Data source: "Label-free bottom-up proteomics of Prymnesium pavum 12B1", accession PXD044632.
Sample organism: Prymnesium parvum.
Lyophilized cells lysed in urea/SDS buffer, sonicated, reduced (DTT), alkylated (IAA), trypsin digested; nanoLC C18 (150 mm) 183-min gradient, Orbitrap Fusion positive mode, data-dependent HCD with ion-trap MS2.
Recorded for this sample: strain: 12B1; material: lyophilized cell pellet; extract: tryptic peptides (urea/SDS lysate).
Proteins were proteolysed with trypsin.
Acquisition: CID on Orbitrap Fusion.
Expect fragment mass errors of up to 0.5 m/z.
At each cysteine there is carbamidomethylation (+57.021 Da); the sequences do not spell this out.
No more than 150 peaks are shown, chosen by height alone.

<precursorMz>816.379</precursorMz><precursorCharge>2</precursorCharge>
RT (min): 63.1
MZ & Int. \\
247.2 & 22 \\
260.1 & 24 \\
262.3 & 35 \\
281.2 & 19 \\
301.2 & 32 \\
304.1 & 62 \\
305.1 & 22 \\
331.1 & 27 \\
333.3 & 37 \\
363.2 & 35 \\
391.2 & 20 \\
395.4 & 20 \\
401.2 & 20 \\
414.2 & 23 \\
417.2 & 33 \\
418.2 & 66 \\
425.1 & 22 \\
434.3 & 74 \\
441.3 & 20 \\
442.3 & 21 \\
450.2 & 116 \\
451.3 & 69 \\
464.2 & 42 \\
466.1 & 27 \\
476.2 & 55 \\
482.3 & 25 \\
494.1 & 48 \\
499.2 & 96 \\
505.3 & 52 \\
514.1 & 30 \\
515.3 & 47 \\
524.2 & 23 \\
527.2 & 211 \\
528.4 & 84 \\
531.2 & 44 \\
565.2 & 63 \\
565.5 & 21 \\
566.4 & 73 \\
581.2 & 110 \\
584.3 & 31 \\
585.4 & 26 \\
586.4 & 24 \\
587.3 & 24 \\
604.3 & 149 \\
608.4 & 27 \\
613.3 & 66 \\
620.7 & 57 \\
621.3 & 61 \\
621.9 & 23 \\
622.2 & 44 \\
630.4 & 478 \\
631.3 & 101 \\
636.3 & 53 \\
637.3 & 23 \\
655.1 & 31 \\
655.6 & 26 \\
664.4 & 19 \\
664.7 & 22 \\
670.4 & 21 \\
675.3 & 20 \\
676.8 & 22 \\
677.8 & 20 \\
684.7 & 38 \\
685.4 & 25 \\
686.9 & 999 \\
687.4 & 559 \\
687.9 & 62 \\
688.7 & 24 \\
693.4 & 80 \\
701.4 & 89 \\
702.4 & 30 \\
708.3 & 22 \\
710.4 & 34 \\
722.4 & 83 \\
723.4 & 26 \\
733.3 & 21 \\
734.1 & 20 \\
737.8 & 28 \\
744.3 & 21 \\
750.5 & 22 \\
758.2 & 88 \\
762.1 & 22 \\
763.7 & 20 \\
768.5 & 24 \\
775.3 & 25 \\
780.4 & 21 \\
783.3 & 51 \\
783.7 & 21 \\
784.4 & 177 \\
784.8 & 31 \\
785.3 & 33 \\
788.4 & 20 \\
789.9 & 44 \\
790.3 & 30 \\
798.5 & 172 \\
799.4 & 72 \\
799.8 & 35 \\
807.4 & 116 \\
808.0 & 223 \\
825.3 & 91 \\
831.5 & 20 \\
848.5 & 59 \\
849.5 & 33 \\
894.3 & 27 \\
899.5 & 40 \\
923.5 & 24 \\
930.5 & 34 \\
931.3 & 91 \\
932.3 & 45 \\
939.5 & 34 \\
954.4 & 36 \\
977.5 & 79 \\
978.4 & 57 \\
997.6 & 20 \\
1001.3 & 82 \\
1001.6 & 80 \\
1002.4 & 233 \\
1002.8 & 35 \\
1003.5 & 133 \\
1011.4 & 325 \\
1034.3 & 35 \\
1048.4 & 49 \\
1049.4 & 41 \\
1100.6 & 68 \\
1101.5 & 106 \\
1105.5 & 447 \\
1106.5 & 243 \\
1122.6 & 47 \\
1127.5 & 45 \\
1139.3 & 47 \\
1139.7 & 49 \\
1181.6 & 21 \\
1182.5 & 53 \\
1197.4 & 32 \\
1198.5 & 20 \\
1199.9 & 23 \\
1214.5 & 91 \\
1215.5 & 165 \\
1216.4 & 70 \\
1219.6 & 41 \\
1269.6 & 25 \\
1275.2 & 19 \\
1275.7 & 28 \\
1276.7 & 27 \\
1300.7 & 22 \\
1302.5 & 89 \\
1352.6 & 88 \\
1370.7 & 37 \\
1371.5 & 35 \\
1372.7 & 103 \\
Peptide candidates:
1. MGAPGIGAEDEVATADK: confident, 99%
Elemental formula: C67H110N18O27S
Bond coverage: 12 of 16
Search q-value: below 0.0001
Protein match: Flavodoxin-like domain-containing protein (AB1Y20_004401, A0AB34IYQ8)
Protein positions: 116-132
Species: Prymnesium parvum
Observed mass: 1630.743 Da
Ions assigned:
  686.9 y14++
  1105.5 y11
  1106.5 y11 iso1
  527.2 b6
  784.4 b9
  604.3 y6
  807.4 precursor-H2O++
  1372.7 y14
  499.2 a6
  1352.6 b15-H2O
  528.4 b6 iso1
  722.4 y15++
  977.5 y9
  434.3 y4
  566.4 b7-H2O
  848.5 y8
  978.4 y9 iso1
  505.3 y5
  1048.4 y10
  1127.5 b12
  1049.4 y10 iso1
  899.5 b10
  1370.7 b15
  1371.5 b15 iso1
  417.2 y4-NH3
  849.5 y8 iso1
  584.3 b7
  260.1 b3
  414.2 b5
  733.3 y7
  1198.5 b13